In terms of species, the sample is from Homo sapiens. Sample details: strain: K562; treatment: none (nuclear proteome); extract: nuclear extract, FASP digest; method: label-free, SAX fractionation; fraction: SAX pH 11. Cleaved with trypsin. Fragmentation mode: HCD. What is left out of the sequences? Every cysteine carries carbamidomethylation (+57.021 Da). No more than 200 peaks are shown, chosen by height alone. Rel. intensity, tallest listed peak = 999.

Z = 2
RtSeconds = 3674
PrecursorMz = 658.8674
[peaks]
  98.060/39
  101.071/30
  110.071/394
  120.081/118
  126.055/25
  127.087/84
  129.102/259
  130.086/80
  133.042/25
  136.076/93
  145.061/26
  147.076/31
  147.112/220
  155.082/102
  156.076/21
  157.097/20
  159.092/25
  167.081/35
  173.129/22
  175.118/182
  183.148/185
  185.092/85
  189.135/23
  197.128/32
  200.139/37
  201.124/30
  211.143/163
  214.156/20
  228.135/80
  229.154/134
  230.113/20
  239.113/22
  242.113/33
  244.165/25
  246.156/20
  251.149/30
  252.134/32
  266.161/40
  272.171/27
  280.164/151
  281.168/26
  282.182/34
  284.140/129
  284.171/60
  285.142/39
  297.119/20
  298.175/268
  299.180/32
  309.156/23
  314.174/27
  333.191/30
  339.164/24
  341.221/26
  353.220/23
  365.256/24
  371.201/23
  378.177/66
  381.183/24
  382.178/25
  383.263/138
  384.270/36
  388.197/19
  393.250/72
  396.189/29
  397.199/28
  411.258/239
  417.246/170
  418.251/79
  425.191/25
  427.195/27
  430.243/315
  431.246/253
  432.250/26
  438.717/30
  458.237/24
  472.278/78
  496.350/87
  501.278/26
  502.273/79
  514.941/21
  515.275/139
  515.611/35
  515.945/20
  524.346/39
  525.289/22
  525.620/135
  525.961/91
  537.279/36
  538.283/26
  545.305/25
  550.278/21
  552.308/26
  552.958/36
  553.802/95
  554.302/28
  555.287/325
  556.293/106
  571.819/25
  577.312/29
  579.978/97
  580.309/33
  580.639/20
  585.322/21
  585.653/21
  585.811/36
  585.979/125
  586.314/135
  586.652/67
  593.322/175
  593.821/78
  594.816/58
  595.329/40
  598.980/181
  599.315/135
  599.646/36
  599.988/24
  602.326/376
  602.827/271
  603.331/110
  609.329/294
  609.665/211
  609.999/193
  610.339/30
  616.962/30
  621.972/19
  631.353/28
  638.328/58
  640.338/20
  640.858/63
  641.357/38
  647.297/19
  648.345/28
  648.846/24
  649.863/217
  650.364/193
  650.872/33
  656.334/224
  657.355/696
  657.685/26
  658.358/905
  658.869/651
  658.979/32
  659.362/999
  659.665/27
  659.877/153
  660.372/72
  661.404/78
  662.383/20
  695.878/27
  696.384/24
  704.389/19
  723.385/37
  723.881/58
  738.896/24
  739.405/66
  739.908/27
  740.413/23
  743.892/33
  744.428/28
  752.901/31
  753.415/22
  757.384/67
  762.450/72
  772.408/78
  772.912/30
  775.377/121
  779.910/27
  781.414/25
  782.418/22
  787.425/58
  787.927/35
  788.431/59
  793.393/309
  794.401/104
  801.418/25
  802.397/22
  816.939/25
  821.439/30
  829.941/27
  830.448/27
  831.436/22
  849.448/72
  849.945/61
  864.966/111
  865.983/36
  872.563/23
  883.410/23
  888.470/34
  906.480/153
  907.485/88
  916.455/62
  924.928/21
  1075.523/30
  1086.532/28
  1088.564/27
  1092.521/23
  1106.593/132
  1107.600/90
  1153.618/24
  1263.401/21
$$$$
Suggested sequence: LPSLLHTPSSHK [0.99]
Monoisotopic mass: 1315.7248 Da; Precursor mass error: -3.5 ppm; Intensity explained: 41%; Protein match: Nucleolar pre-ribosomal-associated protein 1 (URB1, O60287); Location: 1345-1356; Protein's organism: Homo sapiens; Residues the ladder does not order: none
Fragment assignments: 147.112 -> y1; 284.171 -> y2; 371.201 -> y3; 458.237 -> y4; 555.287 -> y5; 656.334 -> y6; 793.393 -> y7; 397.199 -> y7^2+; 906.480 -> y8; 1106.593 -> y10; 553.802 -> y10^2+; 602.326 -> y11^2+; 211.143 -> b2; 298.175 -> b3; 411.258 -> b4; 524.346 -> b5; 661.404 -> b6; 762.450 -> b7; 585.811 -> b11^2+; 129.102 -> y1-H2O; 130.086 -> y1-NH3; 266.161 -> y2-H2O; 537.279 -> y5-H2O; 638.328 -> y6-H2O; 775.377 -> y7-H2O; 388.197 -> y7-H2O^2+; 888.470 -> y8-H2O; 501.278 -> y9-H2O^2+; 593.322 -> y11-H2O^2+; 280.164 -> b3-H2O; 393.250 -> b4-H2O; 183.148 -> a2; 383.263 -> a4; 496.350 -> a5; 649.863 -> prec-H2O^2+; 658.869 -> prec^2+; 157.097 -> int. PS-CO; 167.081 -> int. PS-H2O; 173.129 -> int. SL-CO; 185.092 -> int. PS; 201.124 -> int. SL; 239.113 -> int. HT; 251.149 -> int. LH; 110.071 -> imm H; 281.168 -> b3-H2O isotope; 299.180 -> b3 isotope; 538.283 -> y5-H2O isotope; 554.302 -> y10^2+ isotope; 556.293 -> y5 isotope; 593.821 -> y11-H2O^2+ isotope; 602.827 -> y11^2+ isotope; 603.331 -> y11^2+ 2nd isotope; 650.364 -> prec-H2O^2+ isotope; 794.401 -> y7 isotope; 907.485 -> y8 isotope; 1107.600 -> y10 isotope